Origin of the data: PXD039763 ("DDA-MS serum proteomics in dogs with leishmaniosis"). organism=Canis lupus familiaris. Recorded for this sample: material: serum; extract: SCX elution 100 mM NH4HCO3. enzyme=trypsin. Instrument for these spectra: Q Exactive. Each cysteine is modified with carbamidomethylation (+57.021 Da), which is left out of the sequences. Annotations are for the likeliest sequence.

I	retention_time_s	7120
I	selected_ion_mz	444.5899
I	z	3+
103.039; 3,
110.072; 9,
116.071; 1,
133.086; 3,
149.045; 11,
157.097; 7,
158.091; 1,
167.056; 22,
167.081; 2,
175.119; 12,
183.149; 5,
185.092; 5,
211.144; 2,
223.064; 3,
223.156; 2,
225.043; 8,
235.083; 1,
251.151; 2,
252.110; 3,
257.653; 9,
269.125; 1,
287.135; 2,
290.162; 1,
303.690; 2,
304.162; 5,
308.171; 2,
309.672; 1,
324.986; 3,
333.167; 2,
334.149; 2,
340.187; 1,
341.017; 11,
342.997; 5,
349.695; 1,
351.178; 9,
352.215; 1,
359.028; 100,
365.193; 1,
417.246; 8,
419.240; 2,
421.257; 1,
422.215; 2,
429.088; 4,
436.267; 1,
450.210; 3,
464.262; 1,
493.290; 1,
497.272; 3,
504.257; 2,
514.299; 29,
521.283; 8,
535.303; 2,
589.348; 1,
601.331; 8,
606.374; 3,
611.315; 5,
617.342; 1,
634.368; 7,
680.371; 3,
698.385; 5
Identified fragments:
514.299,y4
175.119,y1
110.072,imm H
351.178,b3
257.653,y4 2+
601.331,y5
417.246,y3
521.283,b5
634.368,b6
698.385,y6
304.162,y2
680.371,y6-H2O
497.272,y4-NH3
606.374,a6
287.135,y2-NH3
504.257,b5-NH3
308.171,HIG internal
422.215,NHIG internal
333.167,b3-H2O
334.149,b3-NH3
617.342,b6-NH3
464.262,b4
421.257,HIGL internal
365.193,NHI internal
349.695,y6 2+
493.290,a5
436.267,a4
340.187,PIE internal
158.091,y1-NH3
Suggested sequence: VNHIGLPSPIER
Confidence: good
Theoretical neutral mass: 1330.7357 Da
Explained intensity: 38%
Bonds covered: 9 of 11
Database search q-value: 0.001
Measured neutral mass: 1330.748 Da